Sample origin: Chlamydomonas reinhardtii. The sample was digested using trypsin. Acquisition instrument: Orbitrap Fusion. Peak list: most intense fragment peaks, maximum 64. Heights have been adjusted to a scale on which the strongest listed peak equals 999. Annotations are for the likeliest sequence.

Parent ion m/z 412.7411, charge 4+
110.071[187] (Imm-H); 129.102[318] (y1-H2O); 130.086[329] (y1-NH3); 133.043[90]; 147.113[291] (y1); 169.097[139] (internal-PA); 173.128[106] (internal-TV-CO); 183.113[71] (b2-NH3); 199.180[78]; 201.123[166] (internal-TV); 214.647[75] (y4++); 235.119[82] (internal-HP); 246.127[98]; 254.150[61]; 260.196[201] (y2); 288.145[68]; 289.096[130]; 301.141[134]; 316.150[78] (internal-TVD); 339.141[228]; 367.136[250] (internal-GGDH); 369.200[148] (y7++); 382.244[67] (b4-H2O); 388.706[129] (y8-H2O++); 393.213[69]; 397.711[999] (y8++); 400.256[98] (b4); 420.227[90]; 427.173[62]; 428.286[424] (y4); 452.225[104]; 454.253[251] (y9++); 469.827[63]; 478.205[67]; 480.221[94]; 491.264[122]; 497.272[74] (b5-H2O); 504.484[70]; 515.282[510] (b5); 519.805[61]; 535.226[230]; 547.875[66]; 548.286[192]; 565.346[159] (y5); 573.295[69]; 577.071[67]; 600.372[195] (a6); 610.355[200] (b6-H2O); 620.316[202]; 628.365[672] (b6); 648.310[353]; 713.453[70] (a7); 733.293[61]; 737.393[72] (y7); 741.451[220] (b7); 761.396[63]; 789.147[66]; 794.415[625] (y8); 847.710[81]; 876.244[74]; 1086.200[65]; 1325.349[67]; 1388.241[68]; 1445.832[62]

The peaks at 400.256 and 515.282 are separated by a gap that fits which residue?
The observed gap, 115.026, agrees with the residue mass of aspartate (D), 115.027.

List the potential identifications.
KATVDLLLGGDHPAIK
Reliability: firm

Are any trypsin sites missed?
1, namely after K1.

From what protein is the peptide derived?
Aspartate aminotransferase (CHLRE_02g097900v5, A8I263), residues 104 to 119.

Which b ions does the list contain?
b4, b5, b6 and b7.